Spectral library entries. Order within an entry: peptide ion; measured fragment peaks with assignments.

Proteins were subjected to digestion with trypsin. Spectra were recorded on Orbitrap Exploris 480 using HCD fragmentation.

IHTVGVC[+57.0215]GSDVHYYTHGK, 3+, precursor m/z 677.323
110.071 52 imm(H)
129.102 13 y1-H2O+
147.112 10 y1+
166.061 53
171.112 14
173.128 8
204.133 24 y2+
223.155 16 a2+
234.123 25
239.112 14 int HT
251.150 100 b2+
258.142 11 int TVG
300.155 15
310.150 23
334.185 9 b3-H2O+
341.191 13 y3+
352.200 22 b3+
409.217 12
453.214 9 y7++
605.310 15 y5+
613.402 20
654.854 17
659.329 21
660.317 22
667.830 8
671.646 9 parent-NH3+++
712.306 13 y12++
768.369 25 y6+
790.352 19 y14++
810.431 21
810.929 31
839.883 14 y15++
890.412 31 y16++
905.430 18 y7+
940.395 13
975.490 10
976.488 12
1004.484 9 y8+
1263.564 10 y11+
1423.633 15 y12+
Reliability: 99%